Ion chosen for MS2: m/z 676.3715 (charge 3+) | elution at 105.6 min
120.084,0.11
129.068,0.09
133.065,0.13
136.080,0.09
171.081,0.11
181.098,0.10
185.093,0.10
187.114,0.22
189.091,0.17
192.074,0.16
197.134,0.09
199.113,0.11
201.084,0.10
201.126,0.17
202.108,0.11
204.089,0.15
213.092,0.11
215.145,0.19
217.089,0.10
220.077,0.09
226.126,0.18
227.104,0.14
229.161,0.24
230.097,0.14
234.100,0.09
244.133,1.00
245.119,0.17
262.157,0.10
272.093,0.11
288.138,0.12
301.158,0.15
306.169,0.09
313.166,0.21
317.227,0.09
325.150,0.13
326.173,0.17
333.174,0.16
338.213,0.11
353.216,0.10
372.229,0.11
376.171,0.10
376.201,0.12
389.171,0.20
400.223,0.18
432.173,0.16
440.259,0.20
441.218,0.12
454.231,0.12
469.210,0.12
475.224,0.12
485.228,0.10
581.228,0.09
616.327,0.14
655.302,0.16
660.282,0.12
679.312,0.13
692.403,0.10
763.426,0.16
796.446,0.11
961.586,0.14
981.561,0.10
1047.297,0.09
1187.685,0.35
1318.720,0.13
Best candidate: VSNVPNQTPEVVAFVEGIK (0.90)
Mods: none; Chemical formula: C91H147N23O29; Theoretical neutral mass: 2026.0735 Da; Bond coverage: 8 of 18; Precursor neutral mass: 2026.093 Da; Order taken from the database: V1-S2, P5-T8, P9-E10, F14-E16, G17-K19
Explained peaks: 120.084 [immonium F], 187.114 [b2], 301.158 [b3], 317.227 [y3], 372.229 [a4], 400.223 [b4], 692.403 [y6], 763.426 [y7], 961.586 [y9], 1187.685 [y11], 1318.720 [b13-NH3]

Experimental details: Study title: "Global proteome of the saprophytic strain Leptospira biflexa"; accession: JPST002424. Conditions of this sample: organism: Leptospira biflexa; strain: serovar Patoc strain Patoc 1 (Paris); fraction: gel section 11. The proteins underwent trypsin digestion. Tandem mass spectra were obtained on Q Exactive.